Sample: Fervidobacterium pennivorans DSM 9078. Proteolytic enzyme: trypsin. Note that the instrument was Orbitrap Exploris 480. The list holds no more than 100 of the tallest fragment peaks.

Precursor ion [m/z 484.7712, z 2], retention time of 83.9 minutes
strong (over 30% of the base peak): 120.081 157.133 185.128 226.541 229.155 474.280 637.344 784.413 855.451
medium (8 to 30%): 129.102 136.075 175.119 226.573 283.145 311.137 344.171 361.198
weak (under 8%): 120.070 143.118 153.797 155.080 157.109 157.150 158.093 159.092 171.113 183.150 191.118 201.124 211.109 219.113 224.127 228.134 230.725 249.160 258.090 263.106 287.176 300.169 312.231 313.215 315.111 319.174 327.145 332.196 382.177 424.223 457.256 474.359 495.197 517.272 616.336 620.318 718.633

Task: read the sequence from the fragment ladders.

The precursor's neutral mass is 967.528 Da, given m/z 484.7712 and charge 2+.

y-ion series, C-terminus onward, starting at 19.018 (water plus a proton):
y1 175.119: +156.101 = R
y2 361.198: +186.079 = W
y3 474.280: +113.082 = L/I
y4 637.344: +163.064 = Y
y5 784.413: +147.069 = F
y6 855.451: +71.038 = A
What remains between the final y ion and the whole peptide (MH+)? 113.08 = L/I

The b series is read from the N-terminus and starts from a proton (1.007):
b2 185.128: +184.121 = a gap that could be A + L/I
b3 332.196: +147.068 = F

The matched sequence, LAFYIWR, has a theoretical mass of 967.528 Da. Telling L from I takes more than these masses.

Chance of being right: 0.99
What each peak is:
m/z 175.119: y1
m/z 361.198: y2
m/z 474.280: y3
m/z 637.344: y4
m/z 319.174: y4^2
m/z 784.413: y5
m/z 855.451: y6
m/z 185.128: b2
m/z 332.196: b3
m/z 157.109: y1-H2O
m/z 158.093: y1-NH3
m/z 344.171: y2-NH3
m/z 457.256: y3-NH3
m/z 620.318: y4-NH3
m/z 157.133: a2
m/z 191.118: internal AF-CO
m/z 219.113: internal AF
m/z 283.145: internal FY-CO
m/z 300.169: internal IW
m/z 311.137: internal FY
m/z 382.177: internal AFY
m/z 424.223: internal FYI
m/z 120.081: imm. F
m/z 136.075: imm. Y
m/z 159.092: imm. W